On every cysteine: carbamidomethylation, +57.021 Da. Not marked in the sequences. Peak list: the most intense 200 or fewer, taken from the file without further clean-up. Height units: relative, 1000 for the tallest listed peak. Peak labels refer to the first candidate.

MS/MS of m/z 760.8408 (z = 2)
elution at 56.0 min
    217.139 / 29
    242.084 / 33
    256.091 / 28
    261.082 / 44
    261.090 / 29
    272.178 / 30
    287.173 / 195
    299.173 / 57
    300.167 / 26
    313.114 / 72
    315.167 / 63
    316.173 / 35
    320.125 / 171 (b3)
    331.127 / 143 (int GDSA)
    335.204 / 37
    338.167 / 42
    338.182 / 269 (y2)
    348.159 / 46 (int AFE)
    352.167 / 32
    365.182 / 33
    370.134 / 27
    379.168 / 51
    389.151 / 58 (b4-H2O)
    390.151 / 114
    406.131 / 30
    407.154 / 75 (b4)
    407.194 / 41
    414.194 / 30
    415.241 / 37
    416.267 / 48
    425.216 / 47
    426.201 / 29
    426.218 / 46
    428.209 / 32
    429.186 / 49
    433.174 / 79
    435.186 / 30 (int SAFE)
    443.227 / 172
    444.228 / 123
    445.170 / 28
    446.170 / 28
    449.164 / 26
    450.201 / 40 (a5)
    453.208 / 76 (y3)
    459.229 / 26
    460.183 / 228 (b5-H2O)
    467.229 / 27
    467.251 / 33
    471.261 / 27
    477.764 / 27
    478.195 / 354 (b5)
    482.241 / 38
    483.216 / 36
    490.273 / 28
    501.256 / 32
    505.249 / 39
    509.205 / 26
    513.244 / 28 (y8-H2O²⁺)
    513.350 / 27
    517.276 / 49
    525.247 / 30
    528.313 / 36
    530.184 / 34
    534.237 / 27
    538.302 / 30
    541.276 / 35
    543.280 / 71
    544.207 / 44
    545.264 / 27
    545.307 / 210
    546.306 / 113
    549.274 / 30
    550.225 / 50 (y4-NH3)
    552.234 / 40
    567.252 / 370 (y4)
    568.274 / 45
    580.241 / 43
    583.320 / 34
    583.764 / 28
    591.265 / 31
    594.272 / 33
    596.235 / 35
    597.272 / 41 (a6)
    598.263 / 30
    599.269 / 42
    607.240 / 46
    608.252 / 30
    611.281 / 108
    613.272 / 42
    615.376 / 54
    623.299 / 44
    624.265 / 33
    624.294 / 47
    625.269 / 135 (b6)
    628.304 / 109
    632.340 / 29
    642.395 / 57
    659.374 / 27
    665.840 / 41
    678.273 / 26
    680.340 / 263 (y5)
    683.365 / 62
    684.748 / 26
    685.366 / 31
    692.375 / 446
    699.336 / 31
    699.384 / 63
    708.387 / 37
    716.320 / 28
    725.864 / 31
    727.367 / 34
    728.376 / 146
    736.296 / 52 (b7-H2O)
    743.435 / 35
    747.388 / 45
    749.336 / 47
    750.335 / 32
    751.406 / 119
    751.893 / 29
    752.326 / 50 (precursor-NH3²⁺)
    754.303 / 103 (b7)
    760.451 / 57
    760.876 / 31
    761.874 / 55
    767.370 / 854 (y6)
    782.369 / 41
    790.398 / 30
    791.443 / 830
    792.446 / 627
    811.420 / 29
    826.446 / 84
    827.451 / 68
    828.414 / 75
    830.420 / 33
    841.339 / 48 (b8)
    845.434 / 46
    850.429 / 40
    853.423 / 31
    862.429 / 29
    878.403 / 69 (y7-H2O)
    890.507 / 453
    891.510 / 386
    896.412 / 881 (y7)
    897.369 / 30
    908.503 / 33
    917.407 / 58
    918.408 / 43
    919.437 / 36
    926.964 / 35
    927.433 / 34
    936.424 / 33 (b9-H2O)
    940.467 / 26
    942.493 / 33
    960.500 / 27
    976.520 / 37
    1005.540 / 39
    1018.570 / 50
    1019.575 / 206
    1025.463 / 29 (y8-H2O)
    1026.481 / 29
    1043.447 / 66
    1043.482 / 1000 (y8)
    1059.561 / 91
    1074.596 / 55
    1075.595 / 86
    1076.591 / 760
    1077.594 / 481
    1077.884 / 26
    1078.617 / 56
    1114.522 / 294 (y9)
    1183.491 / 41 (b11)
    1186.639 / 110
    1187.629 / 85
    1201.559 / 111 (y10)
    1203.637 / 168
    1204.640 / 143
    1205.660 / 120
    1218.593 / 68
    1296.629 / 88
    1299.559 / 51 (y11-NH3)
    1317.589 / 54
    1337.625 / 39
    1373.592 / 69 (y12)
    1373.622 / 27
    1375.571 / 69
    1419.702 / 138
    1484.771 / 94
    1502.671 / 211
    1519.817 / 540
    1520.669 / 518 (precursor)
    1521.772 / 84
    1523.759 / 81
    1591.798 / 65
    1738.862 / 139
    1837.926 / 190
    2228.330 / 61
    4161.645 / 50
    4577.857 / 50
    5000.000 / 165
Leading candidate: FGDSAFESINDYR, confident, 99%
PTMs: none; Elemental formula: C67H93N17O24; Calculated mass: 1519.6579 Da; Explained intensity: 33%; Bond coverage: 10 of 12; Stretches of unproven order: G2-D3, Y12-R13
Likely co-fragmented peptide: SGGLQGQVVFEQLR [z=2] - b4 315.167, b5 443.227, y4 545.307, b7 628.304, y5 692.375, y6 791.443, b9 826.446, y7 890.507, y8 1018.570, y9 1075.595

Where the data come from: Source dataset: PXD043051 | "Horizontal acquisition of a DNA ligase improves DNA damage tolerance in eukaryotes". The biological material was derived from Adineta vaga. Sample details: material: whole animal soluble protein extract. Protease: trypsin. The instrument used was timsTOF Pro.